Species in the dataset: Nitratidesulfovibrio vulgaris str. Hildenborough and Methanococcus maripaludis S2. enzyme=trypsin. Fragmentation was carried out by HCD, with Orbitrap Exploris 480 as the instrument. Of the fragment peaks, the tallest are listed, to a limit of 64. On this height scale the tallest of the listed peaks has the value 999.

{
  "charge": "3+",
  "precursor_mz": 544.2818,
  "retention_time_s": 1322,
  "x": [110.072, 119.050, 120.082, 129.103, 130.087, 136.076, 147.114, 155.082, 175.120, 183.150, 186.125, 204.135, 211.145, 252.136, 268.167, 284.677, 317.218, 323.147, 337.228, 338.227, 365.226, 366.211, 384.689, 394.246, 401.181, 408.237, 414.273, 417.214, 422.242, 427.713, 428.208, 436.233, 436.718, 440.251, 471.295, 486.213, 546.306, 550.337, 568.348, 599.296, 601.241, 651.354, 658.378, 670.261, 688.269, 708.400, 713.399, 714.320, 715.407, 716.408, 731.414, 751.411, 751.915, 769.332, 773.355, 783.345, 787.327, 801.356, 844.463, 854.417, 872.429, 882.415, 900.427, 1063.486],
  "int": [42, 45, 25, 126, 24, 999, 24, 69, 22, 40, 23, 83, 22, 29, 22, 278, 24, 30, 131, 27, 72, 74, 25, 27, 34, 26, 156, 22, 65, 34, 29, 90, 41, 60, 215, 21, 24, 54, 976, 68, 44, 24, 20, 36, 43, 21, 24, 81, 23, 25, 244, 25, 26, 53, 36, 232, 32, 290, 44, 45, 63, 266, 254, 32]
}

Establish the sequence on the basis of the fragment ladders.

Precursor m/z = 544.2818, charge = 3+, neutral mass = 1629.824 Da.

Starting from water plus a proton (19.018), the y series reads from the C-terminus:
y1 147.114: +128.096 = K
y2 204.135: +57.021 = G
y3 317.218: +113.083 = L/I
y4 414.273: +97.055 = P
y5 471.295: +57.022 = G
y6 568.348: +97.053 = P
y7 731.414: +163.066 = Y
Subtract the last y ion from the whole peptide (MH+): 899.42 = a gap of unknown composition

b ladder (N-terminus first), start = proton (1.007):
b ion 436.233: +435.226 = a gap of unknown composition
b ion 599.296: +163.063 = Y
b ion 714.320: +115.024 = D
b ion 801.356: +87.036 = S
b ion 900.427: +99.071 = V
b ion 1063.486: +163.059 = Y

The steps fix [435.226 Da]YDSVYPGPLGK, where a mass stands for residues that they leave open. L = Leu or Ile.

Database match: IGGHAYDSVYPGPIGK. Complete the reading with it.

IGGHA accounts for the 435.226 gap (calc. 435.223).
Its calculated mass is 1629.815 Da, and the precursor gives 1629.824.

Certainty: 0.99
Identified fragments:
110.072,imm. H
129.103,y_1-H2O
130.087,y_1-NH3
136.076,imm. Y
147.114,y_1
155.082,int PG
183.150,int PI-CO
186.125,y_2-H2O
204.135,y_2
211.145,int PI
252.136,int PGP
268.167,int GPI
284.677,y_6++
317.218,y_3
323.147,int GGHA
366.211,y_7++
401.181,b_8++
408.237,a_5
414.273,y_4
417.214,int VYPG
422.242,int PGPIG
436.233,b_5
471.295,y_5
568.348,y_6
599.296,b_6
714.320,b_7
731.414,y_7
783.345,b_8-H2O
801.356,b_8
872.429,a_9
882.415,b_9-H2O
900.427,b_9
1063.486,b_10